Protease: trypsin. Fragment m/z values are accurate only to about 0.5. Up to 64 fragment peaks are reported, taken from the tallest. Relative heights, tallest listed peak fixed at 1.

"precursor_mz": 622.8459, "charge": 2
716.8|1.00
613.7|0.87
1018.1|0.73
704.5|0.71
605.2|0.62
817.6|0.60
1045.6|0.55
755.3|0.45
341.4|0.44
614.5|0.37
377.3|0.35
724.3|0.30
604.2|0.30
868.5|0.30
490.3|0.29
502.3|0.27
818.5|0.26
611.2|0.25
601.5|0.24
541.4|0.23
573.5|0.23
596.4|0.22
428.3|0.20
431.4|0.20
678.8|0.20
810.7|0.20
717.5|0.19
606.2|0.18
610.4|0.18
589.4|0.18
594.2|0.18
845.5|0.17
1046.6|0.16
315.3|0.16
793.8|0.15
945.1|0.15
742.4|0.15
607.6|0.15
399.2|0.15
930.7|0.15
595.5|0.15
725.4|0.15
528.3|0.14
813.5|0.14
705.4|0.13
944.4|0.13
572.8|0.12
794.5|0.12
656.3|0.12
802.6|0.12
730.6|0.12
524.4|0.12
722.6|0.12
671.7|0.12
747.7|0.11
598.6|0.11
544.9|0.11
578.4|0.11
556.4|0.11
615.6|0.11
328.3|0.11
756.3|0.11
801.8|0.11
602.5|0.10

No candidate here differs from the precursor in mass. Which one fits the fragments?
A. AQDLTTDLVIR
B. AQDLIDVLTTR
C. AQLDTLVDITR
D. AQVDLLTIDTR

Option: B; peptide: AQDLIDVLTTR. Matched ions (b and y): 7 for A, 13 for B, 4 for C and 2 for D.

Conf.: 99%
Assigned peaks:
| m/z | ion |
|---|---|
| 377.3 | y3 |
| 428.3 | b4 |
| 490.3 | y4 |
| 541.4 | b5 |
| 589.4 | y5 |
| 613.7 | precursor-H2O^2 |
| 656.3 | b6 |
| 704.5 | y6 |
| 705.4 | y6 isotope |
| 817.6 | y7 |
| 818.5 | y7 isotope |
| 868.5 | b8 |
| 930.7 | y8 |
| 1045.6 | y9 |
| 1046.6 | y9 isotope |